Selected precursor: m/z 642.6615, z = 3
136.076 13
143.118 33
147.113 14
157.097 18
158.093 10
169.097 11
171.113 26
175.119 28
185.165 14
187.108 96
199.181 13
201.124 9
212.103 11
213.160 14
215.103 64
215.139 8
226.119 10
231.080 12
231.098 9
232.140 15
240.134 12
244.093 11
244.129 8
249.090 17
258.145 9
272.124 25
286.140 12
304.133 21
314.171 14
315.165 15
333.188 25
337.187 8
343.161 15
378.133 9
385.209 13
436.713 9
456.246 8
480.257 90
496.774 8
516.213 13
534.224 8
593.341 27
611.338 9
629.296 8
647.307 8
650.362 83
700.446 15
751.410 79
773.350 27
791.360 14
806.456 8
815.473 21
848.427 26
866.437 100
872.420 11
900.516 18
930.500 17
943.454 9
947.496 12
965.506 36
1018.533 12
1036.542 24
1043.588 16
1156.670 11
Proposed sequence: GVM(+15.99)TELGSVAVDTGIFTGR
Posterior probability: 0.99
PTMs: oxidation on M3
Molecular formula: C82H136N22O29S
Precursor error: +3.2 ppm
Matched intensity: 77%
Cleavages seen: 15 of 18
Protein: Phosphoenolpyruvate carboxykinase (ATP) (pckA, B6EGP7)
Precursor neutral mass: 1924.963 Da
Peaks accounted for: 143.12: internal LG-CO; 157.10: b2+; 158.09: y1-NH3+; 169.10: internal SV-H2O; 171.11: internal LG; 175.12: y1+; 187.11: internal SV; 215.10: internal VD; 226.12: internal GSV-H2O; 231.08: internal M(+15.99)T-H2O; 231.10: internal TE; 232.14: y2+; 240.13: b3-CH4SO+; 244.13: internal GSV; 249.09: internal M(+15.99)T; 258.15: internal LGS; 286.14: internal AVD; 304.13: b3+; 315.17: internal GSVA; 333.19: y3+; 378.13: internal M(+15.99)TE; 385.21: internal VAVD; 480.26: y4+; 516.21: b5-H2O+; 534.22: b5+; 593.34: y5+; 629.30: b6-H2O+; 647.31: b6+; 650.36: y6+; 751.41: y7+; 773.35: b8-H2O+; 791.36: b8+; 848.43: y8-H2O+; 866.44: y8+; 872.42: b9-H2O+; 943.45: b10-H2O+; 947.50: y9-H2O+; 965.51: y9+; 1018.53: y10-H2O+; 1036.54: y10+

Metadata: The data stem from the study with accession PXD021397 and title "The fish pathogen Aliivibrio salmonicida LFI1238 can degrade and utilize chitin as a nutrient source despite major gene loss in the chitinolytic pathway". Taxon: Aliivibrio salmonicida LFI1238. Sample conditions: strain: LFI1238; medium: minimal medium with 1% beta-chitin as sole carbon source; time: mid-exponential phase. Peptides were generated by digestion with trypsin. Instrument: Q Exactive; fragmentation: HCD.